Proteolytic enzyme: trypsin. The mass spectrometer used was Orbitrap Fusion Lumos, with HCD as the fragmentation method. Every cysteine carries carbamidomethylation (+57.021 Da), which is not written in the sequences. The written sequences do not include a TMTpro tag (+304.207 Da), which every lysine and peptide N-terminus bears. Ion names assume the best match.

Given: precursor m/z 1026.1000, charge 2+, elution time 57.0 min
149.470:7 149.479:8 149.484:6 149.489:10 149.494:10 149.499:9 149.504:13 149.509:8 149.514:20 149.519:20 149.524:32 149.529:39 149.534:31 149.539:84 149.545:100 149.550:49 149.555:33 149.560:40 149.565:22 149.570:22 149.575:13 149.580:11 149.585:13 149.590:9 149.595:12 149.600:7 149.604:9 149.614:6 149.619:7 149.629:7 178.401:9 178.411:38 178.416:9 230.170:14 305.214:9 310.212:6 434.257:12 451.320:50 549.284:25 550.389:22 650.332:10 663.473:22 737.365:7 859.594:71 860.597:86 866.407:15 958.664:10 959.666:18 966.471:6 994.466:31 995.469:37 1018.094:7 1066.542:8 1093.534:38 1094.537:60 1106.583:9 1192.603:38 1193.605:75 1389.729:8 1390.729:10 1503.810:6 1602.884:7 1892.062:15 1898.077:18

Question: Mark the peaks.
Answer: 859.59 y_5; 451.32 y_1; 1093.53 b_7; 1192.60 b_8; 995.47 b_6 iso1; 994.47 b_6; 549.28 b_2; 663.47 y_3; 550.39 y_2; 866.41 b_5; 434.26 b_1; 650.33 b_3; 958.66 y_6; 305.21 intact tag; 737.37 b_4; 310.21 internal PVL; 966.47 a_6

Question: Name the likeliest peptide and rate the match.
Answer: EDTSEQVVPVLVK, 0.99

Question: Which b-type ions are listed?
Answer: b1, b2, b3, b4, b5, b6, b7 and b8.

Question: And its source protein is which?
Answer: Multidrug resistance-associated protein 1 (ABCC1, P33527), residues 247 to 259.